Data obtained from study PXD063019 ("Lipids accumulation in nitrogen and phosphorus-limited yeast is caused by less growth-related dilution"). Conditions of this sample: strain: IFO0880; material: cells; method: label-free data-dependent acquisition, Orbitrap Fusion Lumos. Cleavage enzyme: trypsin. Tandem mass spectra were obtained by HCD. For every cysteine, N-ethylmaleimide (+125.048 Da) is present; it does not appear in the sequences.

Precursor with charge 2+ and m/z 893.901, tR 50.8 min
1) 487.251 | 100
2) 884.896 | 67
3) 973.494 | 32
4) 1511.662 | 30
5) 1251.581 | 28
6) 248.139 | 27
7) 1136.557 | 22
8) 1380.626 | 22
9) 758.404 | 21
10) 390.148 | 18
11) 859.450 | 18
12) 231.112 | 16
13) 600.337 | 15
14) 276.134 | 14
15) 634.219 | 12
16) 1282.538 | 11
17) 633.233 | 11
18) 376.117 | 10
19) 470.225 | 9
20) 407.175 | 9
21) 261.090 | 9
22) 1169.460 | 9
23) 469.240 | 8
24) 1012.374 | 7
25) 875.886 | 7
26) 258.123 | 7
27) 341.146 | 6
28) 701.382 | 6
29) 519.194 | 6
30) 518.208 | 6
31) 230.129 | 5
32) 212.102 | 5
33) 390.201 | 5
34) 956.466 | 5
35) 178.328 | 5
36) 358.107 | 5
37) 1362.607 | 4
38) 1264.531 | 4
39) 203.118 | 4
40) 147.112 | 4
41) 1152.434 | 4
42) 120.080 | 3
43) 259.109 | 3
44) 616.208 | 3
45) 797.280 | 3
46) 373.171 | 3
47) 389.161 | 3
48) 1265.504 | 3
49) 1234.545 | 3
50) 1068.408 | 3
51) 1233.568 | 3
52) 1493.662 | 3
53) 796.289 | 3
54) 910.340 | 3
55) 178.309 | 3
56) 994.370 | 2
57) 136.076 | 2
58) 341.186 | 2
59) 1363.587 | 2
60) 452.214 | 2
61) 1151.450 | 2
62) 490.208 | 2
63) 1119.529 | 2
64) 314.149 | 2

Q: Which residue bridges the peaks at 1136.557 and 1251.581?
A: A difference of 115.024 is observed; it matches aspartate (D), residue mass 115.027.

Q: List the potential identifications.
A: QFMEDYNTGTLPNEK
P(correct): 0.99

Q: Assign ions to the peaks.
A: imm(F) at 120.080 | imm(Y) at 136.076 | y1 at 147.112 | int(PN) at 212.102 | a2 at 248.139 | b2-H2O at 258.123 | b2-NH3 at 259.109 | int(ME) at 261.090 | b2 at 276.134 | int(PNE) at 341.146 | int(MED-H2O) at 358.107 | y3-NH3 at 373.171 | int(MED) at 376.117 | b3-H2O at 389.161 | b3-NH3 at 390.148 | y3 at 390.201 | b3 at 407.175 | y4-H2O at 469.240 | y4-NH3 at 470.225 | y4 at 487.251 | b4-H2O at 518.208 | b4-NH3 at 519.194 | y5 at 600.337 | b5-H2O at 633.233 | b5-NH3 at 634.219 | y6 at 701.382 | y7 at 758.404 | b6-H2O at 796.289 | b6-NH3 at 797.280 | y8 at 859.450 | precursor-H2O++ at 884.896 | b7-H2O at 910.340 | y9-NH3 at 956.466 | y9 at 973.494 | b8-NH3 at 1012.374 | b9-H2O at 1068.408 | y10-NH3 at 1119.529 | y10 at 1136.557 | b10-H2O at 1169.460 | y11-H2O at 1233.568 | y11 at 1251.581 | b11-H2O at 1282.538 | y12-H2O at 1362.607 | y12 at 1380.626

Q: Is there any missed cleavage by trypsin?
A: No.

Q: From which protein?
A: RHTO0S01e09802g1_1 (RHTO0S_01e09802g, A0A061AFJ4, Rhodotorula toruloides), residues 220 to 234 (shared; other genes: 3).